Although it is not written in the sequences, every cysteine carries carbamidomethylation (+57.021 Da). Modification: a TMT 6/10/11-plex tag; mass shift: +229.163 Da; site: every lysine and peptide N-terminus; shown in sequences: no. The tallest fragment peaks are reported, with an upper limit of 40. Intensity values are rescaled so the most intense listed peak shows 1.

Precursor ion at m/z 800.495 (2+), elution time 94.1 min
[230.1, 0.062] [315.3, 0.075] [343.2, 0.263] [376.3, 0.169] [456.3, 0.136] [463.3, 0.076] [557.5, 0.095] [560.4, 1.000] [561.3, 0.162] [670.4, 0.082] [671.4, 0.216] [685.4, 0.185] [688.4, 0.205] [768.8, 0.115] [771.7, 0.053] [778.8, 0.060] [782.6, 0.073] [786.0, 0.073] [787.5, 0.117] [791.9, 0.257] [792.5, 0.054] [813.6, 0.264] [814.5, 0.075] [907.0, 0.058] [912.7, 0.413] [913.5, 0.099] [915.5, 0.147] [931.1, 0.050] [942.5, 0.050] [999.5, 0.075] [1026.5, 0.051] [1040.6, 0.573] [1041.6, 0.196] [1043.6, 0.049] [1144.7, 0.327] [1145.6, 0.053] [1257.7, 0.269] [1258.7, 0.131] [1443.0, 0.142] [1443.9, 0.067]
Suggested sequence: IITQQVQPSK (high)
Molecular formula: C66[13C]8H128N16[15N]2O20 | Monoisotopic mass: 1598.9761 Da | Share of listed intensity explained: 82% | From protein: BRCA2-interacting transcriptional repressor EMSY (EMSY, Q7Z589) | Taxon: Homo sapiens
Peak labels: 315.3 is a1, 343.2 is b1, 376.3 is y1, 456.3 is b2, 463.3 is y2, 557.5 is b3, 560.4 is y3, 561.3 is y3 iso1, 670.4 is y4-H2O, 671.4 is y4-NH3, 685.4 is b4, 688.4 is y4, 787.5 is y5, 813.6 is b5, 814.5 is b5 iso1, 912.7 is b6, 913.5 is b6 iso1, 915.5 is y6, 1026.5 is y7-NH3, 1040.6 is b7, 1041.6 is b7 iso1, 1043.6 is y7, 1144.7 is y8, 1145.6 is y8 iso1, 1257.7 is y9, 1258.7 is y9 iso1

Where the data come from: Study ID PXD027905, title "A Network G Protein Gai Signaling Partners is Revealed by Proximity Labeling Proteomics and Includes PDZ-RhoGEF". Biological source: Homo sapiens. Protease for the digest: trypsin. Spectra from Orbitrap Fusion, fragmentation method CID. Fragment masses are of low resolution, good to about 0.5 m/z.